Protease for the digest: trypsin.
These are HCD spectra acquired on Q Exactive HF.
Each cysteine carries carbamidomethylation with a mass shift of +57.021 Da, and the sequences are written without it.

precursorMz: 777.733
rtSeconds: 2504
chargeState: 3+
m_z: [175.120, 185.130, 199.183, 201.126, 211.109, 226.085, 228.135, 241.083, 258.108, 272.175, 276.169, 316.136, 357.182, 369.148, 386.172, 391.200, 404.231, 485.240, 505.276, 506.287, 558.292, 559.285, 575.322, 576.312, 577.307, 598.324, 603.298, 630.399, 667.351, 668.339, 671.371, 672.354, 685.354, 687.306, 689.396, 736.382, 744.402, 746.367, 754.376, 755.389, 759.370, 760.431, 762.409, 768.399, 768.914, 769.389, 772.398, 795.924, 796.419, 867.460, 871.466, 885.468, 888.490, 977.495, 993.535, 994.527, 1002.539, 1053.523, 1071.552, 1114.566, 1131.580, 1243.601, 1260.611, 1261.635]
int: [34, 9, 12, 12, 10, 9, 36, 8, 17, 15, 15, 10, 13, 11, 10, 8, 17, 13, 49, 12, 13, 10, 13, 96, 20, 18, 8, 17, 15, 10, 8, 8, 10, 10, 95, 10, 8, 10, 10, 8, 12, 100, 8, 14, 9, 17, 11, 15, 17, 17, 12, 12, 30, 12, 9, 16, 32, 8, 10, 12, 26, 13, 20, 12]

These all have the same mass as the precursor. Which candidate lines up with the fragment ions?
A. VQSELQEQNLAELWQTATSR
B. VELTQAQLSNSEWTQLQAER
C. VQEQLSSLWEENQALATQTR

VQEQLSSLWEENQALATQTR, labeled C. Count the b and y ions that match: 3 for A, 2 for B and 19 for C.

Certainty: 99%
Fragment assignments: 175.120: y1 | 185.130: internal AL | 201.126: internal LS | 211.109: b2-NH3 | 228.135: b2 | 258.108: internal QE | 276.169: y2 | 357.182: b3 | 386.172: internal QEQ | 404.231: y3 | 485.240: b4 | 505.276: y4 | 558.292: y5-H2O | 559.285: y5-NH3 | 576.312: y5 | 598.324: b5 | 667.351: b6-H2O | 685.354: b6 | 689.396: y6 | 754.376: b7-H2O | 760.431: y7 | 772.398: b7 | 867.460: b8-H2O | 871.466: y8-NH3 | 885.468: b8 | 888.490: y8 | 1002.539: y9 | 1053.523: b9-H2O | 1071.552: b9 | 1114.566: y10-NH3 | 1131.580: y10 | 1243.601: y11-NH3 | 1260.611: y11